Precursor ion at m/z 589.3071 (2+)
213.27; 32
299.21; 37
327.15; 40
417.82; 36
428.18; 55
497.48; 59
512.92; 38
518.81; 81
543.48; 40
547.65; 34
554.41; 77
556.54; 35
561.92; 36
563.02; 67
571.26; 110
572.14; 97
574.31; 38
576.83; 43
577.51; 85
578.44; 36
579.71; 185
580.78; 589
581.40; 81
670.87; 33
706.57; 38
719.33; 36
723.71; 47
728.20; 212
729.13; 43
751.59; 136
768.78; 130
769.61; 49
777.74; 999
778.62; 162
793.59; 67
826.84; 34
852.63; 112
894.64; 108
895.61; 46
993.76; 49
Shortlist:
- ALVTSESSLDR	99%
Modifications: none | Elemental formula: C48H84N14O20 | Monoisotopic mass: 1176.5986 Da | Precursor error: +0.9 ppm | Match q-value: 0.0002 | Protein match: Alpha-MPP (SELMODRAFT_448827, D8TAH5) | Residues: 236-246 | Taxon: Selaginella moellendorffii | Observed mass: 1176.600 Da | Residues the ladder does not order: A1-L2, S7-R11
Peaks accounted for: 577.51 = y5 | 706.57 = y6 | 793.59 = y7 | 894.64 = y8 | 993.76 = y9 | 497.48 = y9(2+) | 580.78 = prec-H2O(2+) | 578.44 = y5 iso1 | 895.61 = y8 iso1

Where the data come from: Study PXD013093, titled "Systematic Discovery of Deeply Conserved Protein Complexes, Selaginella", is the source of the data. Species sampled: Selaginella moellendorffii. Recorded for this sample: run type: fraction series; material: green tissue; extract: native protein extract, size exclusion chromatography; fraction: SEC fraction 23. The digestion used trypsin. Acquisition instrument: Orbitrap Fusion Lumos. Low-resolution MS/MS; allow 0.5 m/z on fragment masses.